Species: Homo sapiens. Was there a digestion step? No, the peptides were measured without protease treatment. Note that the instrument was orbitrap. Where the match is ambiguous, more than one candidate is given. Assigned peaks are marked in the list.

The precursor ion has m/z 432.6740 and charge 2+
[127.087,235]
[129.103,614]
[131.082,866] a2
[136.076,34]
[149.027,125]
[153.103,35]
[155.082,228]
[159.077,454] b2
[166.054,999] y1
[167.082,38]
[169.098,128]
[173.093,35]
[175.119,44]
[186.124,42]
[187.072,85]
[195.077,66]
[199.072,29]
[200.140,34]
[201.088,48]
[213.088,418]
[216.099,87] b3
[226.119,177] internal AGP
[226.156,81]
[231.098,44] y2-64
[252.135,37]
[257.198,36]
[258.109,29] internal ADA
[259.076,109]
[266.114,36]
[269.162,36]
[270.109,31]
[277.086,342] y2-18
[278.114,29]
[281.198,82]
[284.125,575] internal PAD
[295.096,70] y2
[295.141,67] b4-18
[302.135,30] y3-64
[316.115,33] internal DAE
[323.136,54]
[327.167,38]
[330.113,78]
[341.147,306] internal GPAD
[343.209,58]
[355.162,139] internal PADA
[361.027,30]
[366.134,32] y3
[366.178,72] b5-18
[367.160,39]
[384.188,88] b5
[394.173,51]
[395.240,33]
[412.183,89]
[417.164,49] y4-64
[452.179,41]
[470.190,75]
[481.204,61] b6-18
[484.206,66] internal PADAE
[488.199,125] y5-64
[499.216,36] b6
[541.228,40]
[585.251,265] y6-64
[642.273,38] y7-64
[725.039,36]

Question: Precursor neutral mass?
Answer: 863.333 Da, i.e. (m/z − 1.00728) × 2.

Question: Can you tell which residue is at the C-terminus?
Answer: Methionine, written M.

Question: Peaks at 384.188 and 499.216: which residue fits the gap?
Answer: The difference is 115.028, which corresponds to aspartate (D), residue mass 115.027.

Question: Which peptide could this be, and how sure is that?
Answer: SAGPADAEM[Oxidation], 99%

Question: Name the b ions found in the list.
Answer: b2, b3, b5 and b6.

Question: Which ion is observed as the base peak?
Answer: m/z 166.054 is identified as y1, representing the last residue (M), charge 1+.

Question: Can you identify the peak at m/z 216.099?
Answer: The peak at m/z 216.099 is assigned to b3, which represents the first 3 residues (SAG), charge 1+.

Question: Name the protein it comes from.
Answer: SWI/SNF-related matrix-associated actin-dependent regulator of chromatin subfamily A member 5 (SMARCA5, O60264), residues 50 to 58.